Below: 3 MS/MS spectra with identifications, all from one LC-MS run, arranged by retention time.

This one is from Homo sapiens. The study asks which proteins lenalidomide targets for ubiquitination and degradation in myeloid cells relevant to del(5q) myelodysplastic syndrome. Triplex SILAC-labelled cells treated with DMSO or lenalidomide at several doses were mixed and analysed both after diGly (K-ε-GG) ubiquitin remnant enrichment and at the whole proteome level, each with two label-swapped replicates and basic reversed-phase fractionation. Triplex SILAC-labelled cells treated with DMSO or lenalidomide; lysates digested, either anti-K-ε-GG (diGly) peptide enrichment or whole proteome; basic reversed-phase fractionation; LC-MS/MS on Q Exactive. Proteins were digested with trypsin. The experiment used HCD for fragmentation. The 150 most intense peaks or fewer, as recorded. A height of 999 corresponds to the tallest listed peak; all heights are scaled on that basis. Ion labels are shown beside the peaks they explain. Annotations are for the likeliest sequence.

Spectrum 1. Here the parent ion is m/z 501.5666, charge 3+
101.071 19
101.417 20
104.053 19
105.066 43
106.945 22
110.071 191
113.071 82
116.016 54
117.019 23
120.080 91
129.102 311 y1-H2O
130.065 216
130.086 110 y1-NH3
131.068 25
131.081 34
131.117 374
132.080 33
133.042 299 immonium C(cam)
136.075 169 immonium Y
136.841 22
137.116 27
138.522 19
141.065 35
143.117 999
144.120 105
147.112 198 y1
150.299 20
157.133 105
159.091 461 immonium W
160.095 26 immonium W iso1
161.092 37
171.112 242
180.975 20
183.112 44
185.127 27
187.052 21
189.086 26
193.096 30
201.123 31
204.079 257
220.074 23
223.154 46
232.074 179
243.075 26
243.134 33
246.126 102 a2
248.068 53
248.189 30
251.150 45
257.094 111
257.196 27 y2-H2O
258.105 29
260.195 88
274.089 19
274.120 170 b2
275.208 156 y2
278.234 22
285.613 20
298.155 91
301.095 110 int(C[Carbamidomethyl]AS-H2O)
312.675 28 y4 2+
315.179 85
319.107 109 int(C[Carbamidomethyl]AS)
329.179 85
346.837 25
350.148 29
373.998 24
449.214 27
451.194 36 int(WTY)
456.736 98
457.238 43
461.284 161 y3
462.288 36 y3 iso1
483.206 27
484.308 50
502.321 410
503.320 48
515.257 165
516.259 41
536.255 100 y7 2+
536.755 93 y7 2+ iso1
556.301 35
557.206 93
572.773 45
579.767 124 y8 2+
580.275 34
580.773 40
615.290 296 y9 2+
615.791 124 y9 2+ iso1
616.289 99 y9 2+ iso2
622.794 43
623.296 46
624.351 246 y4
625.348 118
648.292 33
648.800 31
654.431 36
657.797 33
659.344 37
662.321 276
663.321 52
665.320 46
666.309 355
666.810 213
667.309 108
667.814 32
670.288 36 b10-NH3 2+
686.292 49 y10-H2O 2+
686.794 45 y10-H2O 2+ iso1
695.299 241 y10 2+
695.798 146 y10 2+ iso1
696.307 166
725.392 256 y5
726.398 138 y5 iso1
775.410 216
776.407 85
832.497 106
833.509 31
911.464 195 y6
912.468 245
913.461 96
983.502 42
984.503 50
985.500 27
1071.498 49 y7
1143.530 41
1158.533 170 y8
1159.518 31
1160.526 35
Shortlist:
1. LC[Carbamidomethyl]ASC[Carbamidomethyl]WTYWKK | high, 99%
Molecular formula: C69H99N17O17S2
Source protein: Metastasis-associated protein MTA1 (MTA1, Q13330)
Location: 416-426
Organism: Homo sapiens

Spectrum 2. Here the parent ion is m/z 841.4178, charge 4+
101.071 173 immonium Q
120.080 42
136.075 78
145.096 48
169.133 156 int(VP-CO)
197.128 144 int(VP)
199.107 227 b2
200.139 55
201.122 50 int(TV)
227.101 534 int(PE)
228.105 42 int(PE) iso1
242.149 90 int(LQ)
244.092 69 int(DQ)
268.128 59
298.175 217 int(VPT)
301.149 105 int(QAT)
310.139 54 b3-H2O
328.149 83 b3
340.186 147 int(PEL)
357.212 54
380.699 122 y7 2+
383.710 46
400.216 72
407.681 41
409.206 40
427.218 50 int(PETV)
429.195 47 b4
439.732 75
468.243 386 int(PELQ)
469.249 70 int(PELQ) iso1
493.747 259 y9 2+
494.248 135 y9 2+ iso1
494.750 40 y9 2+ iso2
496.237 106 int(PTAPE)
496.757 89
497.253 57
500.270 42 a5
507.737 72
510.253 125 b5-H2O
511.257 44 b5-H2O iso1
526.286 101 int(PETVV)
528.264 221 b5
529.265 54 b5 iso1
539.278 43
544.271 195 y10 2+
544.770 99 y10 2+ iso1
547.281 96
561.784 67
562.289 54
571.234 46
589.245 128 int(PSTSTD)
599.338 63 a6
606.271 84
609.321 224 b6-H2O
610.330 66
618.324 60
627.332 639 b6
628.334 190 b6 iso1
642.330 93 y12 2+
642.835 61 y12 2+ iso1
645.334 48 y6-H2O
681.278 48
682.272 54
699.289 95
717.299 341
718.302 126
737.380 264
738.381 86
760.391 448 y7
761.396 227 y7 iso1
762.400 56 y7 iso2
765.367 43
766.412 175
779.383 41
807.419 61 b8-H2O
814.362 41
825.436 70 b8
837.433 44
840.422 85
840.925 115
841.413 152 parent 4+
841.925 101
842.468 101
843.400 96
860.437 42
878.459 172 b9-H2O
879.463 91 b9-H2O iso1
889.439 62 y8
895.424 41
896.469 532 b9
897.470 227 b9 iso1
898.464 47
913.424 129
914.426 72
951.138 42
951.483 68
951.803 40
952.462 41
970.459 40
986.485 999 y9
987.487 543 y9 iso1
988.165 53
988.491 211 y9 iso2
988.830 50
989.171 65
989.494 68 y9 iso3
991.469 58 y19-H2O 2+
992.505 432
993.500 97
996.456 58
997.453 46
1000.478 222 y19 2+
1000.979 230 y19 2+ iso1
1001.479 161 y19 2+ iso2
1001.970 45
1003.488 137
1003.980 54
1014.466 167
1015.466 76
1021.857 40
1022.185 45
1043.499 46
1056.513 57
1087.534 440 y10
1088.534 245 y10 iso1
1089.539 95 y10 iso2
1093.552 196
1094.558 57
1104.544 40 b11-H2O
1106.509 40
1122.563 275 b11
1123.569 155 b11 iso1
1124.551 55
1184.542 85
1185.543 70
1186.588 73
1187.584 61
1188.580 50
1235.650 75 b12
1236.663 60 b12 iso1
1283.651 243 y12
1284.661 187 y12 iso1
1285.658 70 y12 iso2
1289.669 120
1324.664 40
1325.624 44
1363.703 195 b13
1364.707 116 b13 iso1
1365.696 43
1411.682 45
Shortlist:
1. TPETVVPTAPELQPSTSTDQPVTPEPTSQATR | high, 99%
Molecular formula: C143H232N38O55
Source protein: Mediator of DNA damage checkpoint protein 1 (MDC1, Q14676)
Location: 1444-1475
Organism: Homo sapiens

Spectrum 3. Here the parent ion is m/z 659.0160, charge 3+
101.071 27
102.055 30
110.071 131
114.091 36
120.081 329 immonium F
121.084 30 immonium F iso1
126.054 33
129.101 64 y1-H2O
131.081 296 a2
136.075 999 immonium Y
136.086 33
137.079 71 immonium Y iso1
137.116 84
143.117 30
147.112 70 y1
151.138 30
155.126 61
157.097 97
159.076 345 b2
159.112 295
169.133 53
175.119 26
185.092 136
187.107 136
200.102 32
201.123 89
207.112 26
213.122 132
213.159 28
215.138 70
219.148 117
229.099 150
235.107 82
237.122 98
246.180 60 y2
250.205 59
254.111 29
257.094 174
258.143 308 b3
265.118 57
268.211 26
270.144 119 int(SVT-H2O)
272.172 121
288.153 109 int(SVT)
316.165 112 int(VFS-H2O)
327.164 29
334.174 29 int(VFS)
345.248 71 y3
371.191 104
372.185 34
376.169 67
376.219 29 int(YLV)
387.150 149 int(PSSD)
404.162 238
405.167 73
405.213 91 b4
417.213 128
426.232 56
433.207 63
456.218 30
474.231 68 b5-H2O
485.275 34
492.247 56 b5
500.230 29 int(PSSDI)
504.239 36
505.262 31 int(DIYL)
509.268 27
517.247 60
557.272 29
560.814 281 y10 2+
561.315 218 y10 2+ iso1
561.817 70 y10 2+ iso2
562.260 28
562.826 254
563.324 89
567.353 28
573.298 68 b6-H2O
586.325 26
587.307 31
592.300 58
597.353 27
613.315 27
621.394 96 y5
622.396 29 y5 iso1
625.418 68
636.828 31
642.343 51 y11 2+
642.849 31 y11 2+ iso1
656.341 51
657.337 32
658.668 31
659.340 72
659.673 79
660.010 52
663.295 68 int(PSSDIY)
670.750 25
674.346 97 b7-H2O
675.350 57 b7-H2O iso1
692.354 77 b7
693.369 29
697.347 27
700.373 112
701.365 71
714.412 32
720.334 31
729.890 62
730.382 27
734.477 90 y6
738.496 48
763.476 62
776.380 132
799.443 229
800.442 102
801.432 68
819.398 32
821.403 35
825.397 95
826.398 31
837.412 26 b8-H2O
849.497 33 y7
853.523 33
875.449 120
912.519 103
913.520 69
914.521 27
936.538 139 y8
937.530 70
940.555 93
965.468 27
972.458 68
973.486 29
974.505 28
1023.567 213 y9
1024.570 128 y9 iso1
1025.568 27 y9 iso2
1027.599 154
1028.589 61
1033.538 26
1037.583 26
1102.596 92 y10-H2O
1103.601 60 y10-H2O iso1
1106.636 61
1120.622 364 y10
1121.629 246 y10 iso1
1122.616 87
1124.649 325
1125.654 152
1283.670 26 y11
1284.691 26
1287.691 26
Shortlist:
1. SAVFSVTYPSSDIYLVVK | high, 99%
Molecular formula: C93H143N19O28
Source protein: Dedicator of cytokinesis protein 8 (DOCK8, Q8NF50)
Location: 331-348
Organism: Homo sapiens